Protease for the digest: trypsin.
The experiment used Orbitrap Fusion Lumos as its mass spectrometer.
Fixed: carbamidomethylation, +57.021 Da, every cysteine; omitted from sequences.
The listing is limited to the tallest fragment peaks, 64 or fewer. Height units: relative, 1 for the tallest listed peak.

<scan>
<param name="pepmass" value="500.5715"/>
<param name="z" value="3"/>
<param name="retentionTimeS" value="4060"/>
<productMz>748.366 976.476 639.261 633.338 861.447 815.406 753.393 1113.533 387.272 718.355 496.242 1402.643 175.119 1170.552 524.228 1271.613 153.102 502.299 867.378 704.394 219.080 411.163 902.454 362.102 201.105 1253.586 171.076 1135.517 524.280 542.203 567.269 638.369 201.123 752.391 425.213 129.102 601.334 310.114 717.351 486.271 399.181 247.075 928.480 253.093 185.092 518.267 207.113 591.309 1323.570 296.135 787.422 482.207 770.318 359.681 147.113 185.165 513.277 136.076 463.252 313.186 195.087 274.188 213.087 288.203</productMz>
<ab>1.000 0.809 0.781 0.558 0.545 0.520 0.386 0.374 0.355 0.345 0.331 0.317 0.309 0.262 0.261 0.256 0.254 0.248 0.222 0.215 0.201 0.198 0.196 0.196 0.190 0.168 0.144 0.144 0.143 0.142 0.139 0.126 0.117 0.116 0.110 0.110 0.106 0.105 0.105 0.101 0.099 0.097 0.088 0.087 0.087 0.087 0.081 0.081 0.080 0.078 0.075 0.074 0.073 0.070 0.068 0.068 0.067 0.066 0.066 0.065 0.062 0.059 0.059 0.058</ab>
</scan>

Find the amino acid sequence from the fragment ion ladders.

Taking the precursor at m/z 500.5715 with its charge of 3+, we get a neutral mass of 1498.693 Da.

y series, read from the C-terminus, beginning at water plus a proton (19.018):
y1 175.119: +156.101 = R
y2 274.188: +99.069 = V
y3 387.272: +113.084 = L/I
y4 502.299: +115.027 = D
y5 633.338: +131.039 = M
y6 748.366: +115.028 = D
y7 861.447: +113.081 = L/I
y8 976.476: +115.029 = D
y9 1113.533: +137.057 = H
y10 1170.552: +57.019 = G
y11 1271.613: +101.061 = T
y12 1402.643: +131.030 = M
Remainder from the last y ion to MH+: 97.06 = P

b ladder, read from the N-terminal end, beginning with a proton (1.007):
b? 524.228: +523.221 = an unresolved gap
b? 639.261: +115.033 = D

The spectrum matches PMTGHDIDMDLVR, whose calculated mass is 1498.691 Da. Note that the steps do not separate L from I.

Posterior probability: 99%
Identified fragments: 175.119 -> y1; 195.087 -> int(GH); 201.105 -> a2; 219.080 -> int(DM-CO); 247.075 -> int(DM); 253.093 -> int(HD); 274.188 -> y2; 296.135 -> int(TGH); 310.114 -> int(GHD); 362.102 -> int(DMD); 387.272 -> y3; 411.163 -> int(TGHD); 502.299 -> y4; 524.228 -> b5; 633.338 -> y5; 639.261 -> b6; 748.366 -> y6; 861.447 -> y7; 976.476 -> y8; 1113.533 -> y9; 1170.552 -> y10; 1253.586 -> y11-H2O; 1271.613 -> y11; 1402.643 -> y12